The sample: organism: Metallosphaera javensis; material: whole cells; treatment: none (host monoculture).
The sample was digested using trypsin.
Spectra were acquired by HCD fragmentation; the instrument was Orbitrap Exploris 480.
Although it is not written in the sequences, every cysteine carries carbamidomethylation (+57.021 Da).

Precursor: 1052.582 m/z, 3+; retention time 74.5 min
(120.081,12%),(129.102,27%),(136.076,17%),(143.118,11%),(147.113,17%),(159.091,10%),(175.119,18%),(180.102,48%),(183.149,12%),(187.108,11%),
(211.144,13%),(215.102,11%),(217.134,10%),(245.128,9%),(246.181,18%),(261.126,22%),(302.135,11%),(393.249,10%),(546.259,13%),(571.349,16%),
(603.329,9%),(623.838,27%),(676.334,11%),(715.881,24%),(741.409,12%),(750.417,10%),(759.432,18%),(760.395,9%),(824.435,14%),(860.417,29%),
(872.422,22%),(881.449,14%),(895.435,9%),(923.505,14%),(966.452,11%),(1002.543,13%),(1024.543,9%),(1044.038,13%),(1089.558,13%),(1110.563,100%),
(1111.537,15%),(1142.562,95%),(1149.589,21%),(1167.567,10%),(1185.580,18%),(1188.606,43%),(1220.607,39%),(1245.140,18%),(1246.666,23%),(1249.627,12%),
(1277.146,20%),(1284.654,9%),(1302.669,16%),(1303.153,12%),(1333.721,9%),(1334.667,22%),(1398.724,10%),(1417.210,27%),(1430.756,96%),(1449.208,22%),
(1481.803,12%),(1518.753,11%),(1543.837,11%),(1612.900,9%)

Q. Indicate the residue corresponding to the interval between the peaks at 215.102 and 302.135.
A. Peak-to-peak difference 87.033; matches serine (S), residue mass 87.032.

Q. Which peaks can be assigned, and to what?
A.
* 1430.756 = y(13)
* 860.417 = b(8)
* 623.838 = y(11)++
* 129.102 = y(1)-H2O
* 715.881 = y(13)++
* 1246.666 = y(11)
* 246.181 = y(2)
* 147.113 = y(1)
* 571.349 = y(5)
* 1002.543 = y(9)
* 1089.558 = b(10)
* 546.259 = b(5)
* 741.409 = b(14)-H2O++
* 120.081 = imm. F
* 1481.803 = b(14)-H2O
* 215.102 = b(2)
* 676.334 = PFSESK internal
* 302.135 = b(3)
* 187.108 = a(2)
* 1543.837 = y(14)
* 750.417 = b(14)++
* 1612.900 = b(15)

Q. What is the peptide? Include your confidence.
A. VDSMISNLTKPLVTIIPSPFSESKPIDVK (firm)

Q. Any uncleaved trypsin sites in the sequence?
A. Missed sites: 0.

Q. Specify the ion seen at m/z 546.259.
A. The ion b(5) gives the peak at m/z 546.259; it corresponds to the first 5 residues (VDSMI), charge 1+.

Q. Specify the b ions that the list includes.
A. b2, b3, b5, b8, b10, b14 and b15.

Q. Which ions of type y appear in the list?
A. y1, y2, y5, y9, y11, y13 and y14.